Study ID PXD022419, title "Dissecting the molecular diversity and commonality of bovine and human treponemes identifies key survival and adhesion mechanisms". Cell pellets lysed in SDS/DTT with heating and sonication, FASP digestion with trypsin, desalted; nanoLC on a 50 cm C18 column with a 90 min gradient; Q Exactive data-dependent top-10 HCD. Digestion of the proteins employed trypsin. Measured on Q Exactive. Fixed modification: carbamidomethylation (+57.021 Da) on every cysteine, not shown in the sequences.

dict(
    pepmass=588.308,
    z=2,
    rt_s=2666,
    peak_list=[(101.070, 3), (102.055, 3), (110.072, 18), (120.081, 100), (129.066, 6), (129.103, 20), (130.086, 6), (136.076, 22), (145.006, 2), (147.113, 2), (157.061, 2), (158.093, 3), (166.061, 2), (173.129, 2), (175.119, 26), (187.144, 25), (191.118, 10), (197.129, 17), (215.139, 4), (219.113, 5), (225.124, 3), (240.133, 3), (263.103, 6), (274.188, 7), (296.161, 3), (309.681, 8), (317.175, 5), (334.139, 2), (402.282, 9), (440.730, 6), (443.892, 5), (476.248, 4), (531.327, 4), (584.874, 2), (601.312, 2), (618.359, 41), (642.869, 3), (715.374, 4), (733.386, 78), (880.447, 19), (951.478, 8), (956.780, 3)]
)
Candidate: [Gln->pyro-Glu]-QIAFDSEKVR [confident]
Modifications: cyclisation to pyroglutamate on the N-terminus
Molecular formula: C52H82N14O17
Calculated monoisotopic mass: 1174.5982 Da
Share of listed intensity explained: 73%
Backbone bonds with an ion: 8 of 9
Observed mass: 1174.601 Da
Order not shown by the fragments: Q1-I2
Fragment matches:
175.12	y1
274.19	y2
402.28	y3
531.33	y4
618.36	y5
309.68	y5^2
733.39	y6
880.45	y7
440.73	y7^2
951.48	y8
476.25	y8^2
225.12	b2
296.16	b3
158.09	y1-NH3
715.37	y6-H2O
197.13	a2
191.12	internal AF-CO
219.11	internal AF
263.10	internal FD
334.14	internal AFD
101.07	Imm-Q
102.06	Imm-E
120.08	Imm-F